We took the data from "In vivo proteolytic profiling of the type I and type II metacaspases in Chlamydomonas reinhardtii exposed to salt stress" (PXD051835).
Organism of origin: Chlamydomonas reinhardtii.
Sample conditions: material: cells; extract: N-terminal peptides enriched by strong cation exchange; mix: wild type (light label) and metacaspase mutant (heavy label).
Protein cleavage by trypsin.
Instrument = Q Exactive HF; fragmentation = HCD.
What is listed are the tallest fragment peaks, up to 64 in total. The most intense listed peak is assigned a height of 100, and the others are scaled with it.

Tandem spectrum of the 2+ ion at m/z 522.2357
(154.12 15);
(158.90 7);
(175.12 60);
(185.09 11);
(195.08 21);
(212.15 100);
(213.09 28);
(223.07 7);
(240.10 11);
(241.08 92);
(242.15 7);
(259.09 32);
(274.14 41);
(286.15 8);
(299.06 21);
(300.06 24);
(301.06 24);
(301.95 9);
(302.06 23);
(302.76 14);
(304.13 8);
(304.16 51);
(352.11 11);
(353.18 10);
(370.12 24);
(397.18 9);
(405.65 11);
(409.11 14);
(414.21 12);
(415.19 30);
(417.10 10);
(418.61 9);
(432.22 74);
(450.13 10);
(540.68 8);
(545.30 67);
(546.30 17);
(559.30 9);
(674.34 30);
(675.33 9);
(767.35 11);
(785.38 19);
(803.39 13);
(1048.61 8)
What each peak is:
175.12	y1
213.09	a2
223.07	b2-H2O
241.08	b2
242.15	int. LQ
259.09	int. EE
286.15	y2-H2O
304.16	y2
352.11	b3-H2O
370.12	b3
414.21	y3-H2O
415.19	y3-NH3
432.22	y3
545.30	y4
674.34	y5
785.38	y6-H2O
803.39	y6
Best candidate: [Gln->pyro-Glu]-QEEELQER [99%]
Elemental formula: C42H66N12O19; Mass error: +0.1 ppm; Bonds covered: 6 of 7; Neutral mass: 1042.457 Da